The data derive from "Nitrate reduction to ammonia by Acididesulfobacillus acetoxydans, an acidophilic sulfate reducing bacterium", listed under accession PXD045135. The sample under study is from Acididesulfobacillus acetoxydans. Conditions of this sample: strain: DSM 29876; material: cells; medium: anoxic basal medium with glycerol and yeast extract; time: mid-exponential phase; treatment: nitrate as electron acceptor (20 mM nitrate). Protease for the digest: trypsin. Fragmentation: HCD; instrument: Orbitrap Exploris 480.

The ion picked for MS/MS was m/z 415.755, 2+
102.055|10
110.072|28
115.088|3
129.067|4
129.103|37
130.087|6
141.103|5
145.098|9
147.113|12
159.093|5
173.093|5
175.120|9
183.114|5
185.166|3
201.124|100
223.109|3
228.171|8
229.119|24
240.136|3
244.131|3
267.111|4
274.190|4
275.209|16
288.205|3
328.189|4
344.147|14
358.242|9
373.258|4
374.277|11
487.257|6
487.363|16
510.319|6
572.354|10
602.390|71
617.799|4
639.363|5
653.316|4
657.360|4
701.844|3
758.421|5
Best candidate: DLDIVKK 99%
Molecular formula: C37H67N9O12
Matched intensity: 68%
From protein: Penicillin binding protein transpeptidase domain (DEACI_0057, A0A8S0Y1E3)
Residues: 597-603
Protein's organism: Acididesulfobacillus acetoxydans
Neutral mass: 829.495 Da
Marked peaks: y1 +K = 147.113, y2 +K = 275.209, y3 +V = 374.277, y4 +I = 487.363, y5 +D = 602.390, y6²⁺ +L = 358.242, b2 +DL = 229.119, b3 +D = 344.147, y1-H2O = 129.103, y1-NH3 = 130.087, a2 = 201.124, int(VK) = 228.171, int(DIV) = 328.189